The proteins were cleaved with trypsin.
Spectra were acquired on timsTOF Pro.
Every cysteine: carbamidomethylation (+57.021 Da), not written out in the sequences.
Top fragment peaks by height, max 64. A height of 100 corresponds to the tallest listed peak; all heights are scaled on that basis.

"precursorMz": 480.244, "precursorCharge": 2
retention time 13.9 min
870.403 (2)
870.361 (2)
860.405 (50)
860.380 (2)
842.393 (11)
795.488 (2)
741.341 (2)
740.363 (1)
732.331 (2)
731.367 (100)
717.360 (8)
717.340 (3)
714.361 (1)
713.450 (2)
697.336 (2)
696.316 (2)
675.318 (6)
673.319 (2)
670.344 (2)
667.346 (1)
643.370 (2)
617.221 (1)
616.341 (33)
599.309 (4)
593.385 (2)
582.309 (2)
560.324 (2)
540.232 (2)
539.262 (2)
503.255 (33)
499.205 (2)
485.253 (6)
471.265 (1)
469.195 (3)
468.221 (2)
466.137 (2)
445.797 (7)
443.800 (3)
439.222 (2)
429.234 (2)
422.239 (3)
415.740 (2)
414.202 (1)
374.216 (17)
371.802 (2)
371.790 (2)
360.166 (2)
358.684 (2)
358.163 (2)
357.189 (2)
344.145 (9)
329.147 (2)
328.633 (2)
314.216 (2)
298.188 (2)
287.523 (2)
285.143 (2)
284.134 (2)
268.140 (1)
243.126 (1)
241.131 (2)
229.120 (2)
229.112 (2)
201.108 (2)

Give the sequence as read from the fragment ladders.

Precursor: m/z 480.244; charge: 2+; neutral mass: 958.473 Da.

Stepping through the y ions from the C-terminus, beginning from water plus a proton (19.018):
y(n) 374.216: +355.198 = a gap of unknown composition
y(n) 503.255: +129.039 = E
y(n) 616.341: +113.086 = L/I
y(n) 731.367: +115.026 = D
y(n) 860.405: +129.038 = E
Mass difference, last y ion to MH+: 99.08 = V

b series from the N-terminal end, starting value H+ (1.007):
b2 229.120: +228.113 = a gap (could be D + L/I, or E + V, or M + P, in either order)
b3 344.145: +115.025 = D

Combined: VEDLE[355.198]. These steps give only the mass of each gap. Read L as L or I.

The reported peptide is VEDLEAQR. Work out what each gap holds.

Gap 355.198 -> AQR (355.197)
The whole peptide comes to 958.472 Da, against 958.473 measured.

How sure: 99%
Annotation:
mz,ion
229.120,b2
243.126,y4-H2O^2+
329.147,EAQ internal
344.145,b3
357.189,y3-NH3
358.163,EDL internal
374.216,y3
439.222,b4-H2O
485.253,y4-H2O
503.255,y4
599.309,y5-NH3
616.341,y5
731.367,y6
842.393,y7-H2O
860.405,y7